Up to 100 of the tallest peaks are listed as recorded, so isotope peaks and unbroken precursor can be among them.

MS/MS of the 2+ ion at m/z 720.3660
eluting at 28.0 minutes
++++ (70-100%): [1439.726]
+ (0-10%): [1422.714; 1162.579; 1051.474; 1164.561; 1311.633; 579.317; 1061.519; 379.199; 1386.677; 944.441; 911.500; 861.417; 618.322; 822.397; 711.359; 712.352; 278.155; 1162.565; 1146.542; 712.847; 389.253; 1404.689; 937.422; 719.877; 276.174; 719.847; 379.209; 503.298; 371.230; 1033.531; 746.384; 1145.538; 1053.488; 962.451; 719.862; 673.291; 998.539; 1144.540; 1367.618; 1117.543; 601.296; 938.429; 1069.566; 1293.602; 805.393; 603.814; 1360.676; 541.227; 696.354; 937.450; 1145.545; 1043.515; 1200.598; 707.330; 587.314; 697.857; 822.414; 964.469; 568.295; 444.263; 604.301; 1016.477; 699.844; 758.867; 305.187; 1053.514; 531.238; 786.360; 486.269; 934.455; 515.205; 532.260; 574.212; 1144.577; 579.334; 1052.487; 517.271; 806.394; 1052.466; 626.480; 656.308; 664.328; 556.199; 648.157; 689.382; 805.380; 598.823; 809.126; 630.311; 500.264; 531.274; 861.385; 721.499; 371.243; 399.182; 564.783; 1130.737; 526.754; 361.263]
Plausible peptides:
#1 KFINDQDTVTMK (99%)
Chemical formula: C62H102N16O21S | Share of listed intensity explained: 72% | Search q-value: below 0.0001 | Protein: fumarylacetoacetase (fahA, A0A3M7LA29) | Position in protein: 381-392
Fragment ions: 276.174 b2, 278.155 y2, 361.263 a3, 371.243 b3-H2O, 379.199 y3, 389.253 b3, 486.269 b4-NH3, 503.298 b4, 531.274 b9++, 579.317 y5, 601.296 b5-NH3, 618.322 b5, 656.308 y11++, 711.359 precursor-H2O++, 746.384 b6, 805.380 y7-NH3, 822.397 y7, 861.417 b7, 937.422 y8, 938.429 y8 iso1, 944.441 b8-H2O, 962.451 b8, 1033.531 a9, 1043.515 b9-H2O, 1051.474 y9, 1061.519 b9, 1144.577 b10-H2O, 1145.538 b10-NH3, 1146.542 y10-H2O, 1162.579 b10, 1164.561 y10, 1293.602 b11, 1311.633 y11, 1439.726 precursor

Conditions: The sample is from Chryseobacterium nematophagum. The sample: material: culture supernatant (secreted proteins); genotype: wild type; time: overnight culture; extract: TCA precipitation. Digestion enzyme: trypsin. Instrument used: timsTOF HT.